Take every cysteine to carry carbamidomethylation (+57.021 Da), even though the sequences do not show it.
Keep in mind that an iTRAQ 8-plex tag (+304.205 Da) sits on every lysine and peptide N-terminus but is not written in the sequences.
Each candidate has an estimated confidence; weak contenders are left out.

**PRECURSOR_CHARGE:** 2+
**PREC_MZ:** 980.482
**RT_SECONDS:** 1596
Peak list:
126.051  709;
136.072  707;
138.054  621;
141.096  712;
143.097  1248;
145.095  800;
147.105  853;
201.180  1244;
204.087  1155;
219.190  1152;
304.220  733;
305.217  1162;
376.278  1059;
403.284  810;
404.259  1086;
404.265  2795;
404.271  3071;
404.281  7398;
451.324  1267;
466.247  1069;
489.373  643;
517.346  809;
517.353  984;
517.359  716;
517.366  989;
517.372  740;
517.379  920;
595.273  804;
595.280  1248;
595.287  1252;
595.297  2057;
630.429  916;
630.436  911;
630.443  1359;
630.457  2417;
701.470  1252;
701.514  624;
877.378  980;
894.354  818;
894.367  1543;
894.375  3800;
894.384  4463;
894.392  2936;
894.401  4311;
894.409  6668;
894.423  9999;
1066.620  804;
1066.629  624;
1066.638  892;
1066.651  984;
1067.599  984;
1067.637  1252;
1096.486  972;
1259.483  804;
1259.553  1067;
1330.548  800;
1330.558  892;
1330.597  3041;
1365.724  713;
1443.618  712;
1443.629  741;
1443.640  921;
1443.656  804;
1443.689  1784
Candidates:
* VILAYSDPSDEYQR (strong, 90%)
Calculated monoisotopic mass: 1958.9892 Da | Matched intensity: 19% | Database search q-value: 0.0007 | Precursor neutral mass: 1958.949 Da
Peak identities: b1 404.281, y7 894.392, b3 630.443, y4 595.287, y3 466.247, b2 517.366, y7-NH3 877.378, y12 1443.640, y11 1330.558, b7 1066.620, b10 1365.724, a2 489.373

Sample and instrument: The sample is from Arachis hypogaea. Conditions of this sample: run type: fraction series; material: shell; extract: high-pH reversed-phase peptide fraction; itraq channels: mixed treatment conditions. Proteolysis was carried out with trypsin. Instrument = TripleTOF 5600.